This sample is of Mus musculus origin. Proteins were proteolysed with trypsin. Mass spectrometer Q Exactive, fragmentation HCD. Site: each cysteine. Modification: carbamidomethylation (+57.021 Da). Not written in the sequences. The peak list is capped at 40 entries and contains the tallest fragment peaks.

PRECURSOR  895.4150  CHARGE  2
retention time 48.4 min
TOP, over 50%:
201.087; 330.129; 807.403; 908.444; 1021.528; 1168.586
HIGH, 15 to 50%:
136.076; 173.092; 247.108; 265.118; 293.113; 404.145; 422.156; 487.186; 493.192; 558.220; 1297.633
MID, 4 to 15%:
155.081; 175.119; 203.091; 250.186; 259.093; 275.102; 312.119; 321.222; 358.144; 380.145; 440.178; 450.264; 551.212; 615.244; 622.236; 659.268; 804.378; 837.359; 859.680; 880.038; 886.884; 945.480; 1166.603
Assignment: AEEYEFLTPMEEAPK[Label:13C(6)] (prob. 99%)
Modified residues: a heavy SILAC label on K15; Monoisotopic mass: 1788.8223 Da; Mass error: -3.9 ppm; Bond coverage: 10 of 14; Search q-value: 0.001; Protein match: Rho GDP-dissociation inhibitor 1 (Arhgdia, Q99PT1); Measured neutral mass: 1788.815 Da; Order taken from the database: A1-E2, P9-E11, P14-K15
Peaks accounted for: 136.076: imm. Y; 173.092: a2; 201.087: b2; 250.186: y2; 259.093: internal-EE; 265.118: internal-EY-CO; 275.102: internal-EY-H2O; 293.113: internal-EY; 312.119: b3-H2O; 321.222: y3; 330.129: b3; 358.144: internal-PME; 404.145: internal-EEY-H2O; 422.156: internal-EEY; 440.178: internal-YEF; 450.264: y4; 487.186: internal-PMEE; 493.192: b4; 558.220: internal-PMEEA; 622.236: b5; 807.403: y7; 908.444: y8; 1021.528: y9; 1168.586: y10; 1297.633: y11